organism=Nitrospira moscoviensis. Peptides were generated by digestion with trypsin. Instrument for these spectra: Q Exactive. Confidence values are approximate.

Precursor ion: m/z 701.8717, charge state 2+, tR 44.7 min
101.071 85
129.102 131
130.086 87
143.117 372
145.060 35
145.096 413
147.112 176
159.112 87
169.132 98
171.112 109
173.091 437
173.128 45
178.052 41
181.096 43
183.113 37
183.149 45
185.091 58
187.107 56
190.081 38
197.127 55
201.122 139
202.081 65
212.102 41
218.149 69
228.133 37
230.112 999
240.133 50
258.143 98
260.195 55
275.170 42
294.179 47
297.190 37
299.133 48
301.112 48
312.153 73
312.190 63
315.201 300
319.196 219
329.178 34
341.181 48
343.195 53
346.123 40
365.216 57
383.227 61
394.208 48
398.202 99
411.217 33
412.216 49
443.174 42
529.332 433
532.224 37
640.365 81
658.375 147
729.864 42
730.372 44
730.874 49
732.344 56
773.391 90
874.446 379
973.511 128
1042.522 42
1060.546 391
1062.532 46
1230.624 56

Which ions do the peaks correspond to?
147.112 y1
218.149 y2
319.196 y3
529.332 y5
658.375 y6
874.446 y8
973.511 y9
1060.546 y10
173.091 b2
230.112 b3
343.195 b4
129.102 y1-H2O
130.086 y1-NH3
201.122 y2-NH3
640.365 y6-H2O
212.102 b3-H2O
412.216 b5-H2O
145.096 a2
315.201 a4
143.117 internal-GI-CO
159.112 internal-SV-CO
171.112 internal-GI
187.107 internal-SV
240.133 internal-GIS-H2O
258.143 internal-GIS
294.179 internal-PIT-H2O
312.190 internal-PIT
329.178 internal-AGIS
346.123 internal-TDE
383.227 internal-PITA
443.174 internal-TDEP

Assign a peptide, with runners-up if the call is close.
TAGISVTDEPITAK (99%)

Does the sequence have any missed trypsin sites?
No missed cleavages.